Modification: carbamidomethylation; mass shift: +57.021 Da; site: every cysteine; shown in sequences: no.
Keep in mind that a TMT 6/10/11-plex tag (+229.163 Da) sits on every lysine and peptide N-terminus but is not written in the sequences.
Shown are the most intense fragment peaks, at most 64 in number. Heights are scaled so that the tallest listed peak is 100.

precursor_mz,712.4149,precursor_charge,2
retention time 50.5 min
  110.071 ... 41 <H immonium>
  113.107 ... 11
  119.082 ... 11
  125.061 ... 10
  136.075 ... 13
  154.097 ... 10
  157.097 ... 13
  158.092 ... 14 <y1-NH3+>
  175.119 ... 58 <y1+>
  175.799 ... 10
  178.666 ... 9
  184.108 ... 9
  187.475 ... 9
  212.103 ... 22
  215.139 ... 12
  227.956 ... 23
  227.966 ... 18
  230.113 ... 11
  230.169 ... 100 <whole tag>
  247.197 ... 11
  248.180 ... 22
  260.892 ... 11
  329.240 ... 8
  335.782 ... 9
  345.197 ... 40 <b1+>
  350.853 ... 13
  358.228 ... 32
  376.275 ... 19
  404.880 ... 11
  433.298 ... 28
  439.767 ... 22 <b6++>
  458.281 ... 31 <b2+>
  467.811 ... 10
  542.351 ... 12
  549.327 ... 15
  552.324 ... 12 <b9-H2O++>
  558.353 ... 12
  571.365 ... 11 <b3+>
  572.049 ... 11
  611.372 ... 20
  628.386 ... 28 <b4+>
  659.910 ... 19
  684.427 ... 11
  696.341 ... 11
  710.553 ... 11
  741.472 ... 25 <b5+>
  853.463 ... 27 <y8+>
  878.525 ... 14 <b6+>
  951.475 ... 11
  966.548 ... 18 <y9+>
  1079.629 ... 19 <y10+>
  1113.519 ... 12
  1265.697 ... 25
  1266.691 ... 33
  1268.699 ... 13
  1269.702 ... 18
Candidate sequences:
1. DLIGIHAATQR - 0.99
Formula: C59[13C]4H107N18[15N]O18 | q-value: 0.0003

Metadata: Organism of origin: Drosophila melanogaster. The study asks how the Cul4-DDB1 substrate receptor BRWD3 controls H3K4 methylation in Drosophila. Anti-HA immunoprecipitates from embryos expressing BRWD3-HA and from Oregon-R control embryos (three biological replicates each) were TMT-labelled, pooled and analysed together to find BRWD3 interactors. The digest was prepared with trypsin. These are HCD spectra acquired on Orbitrap Fusion.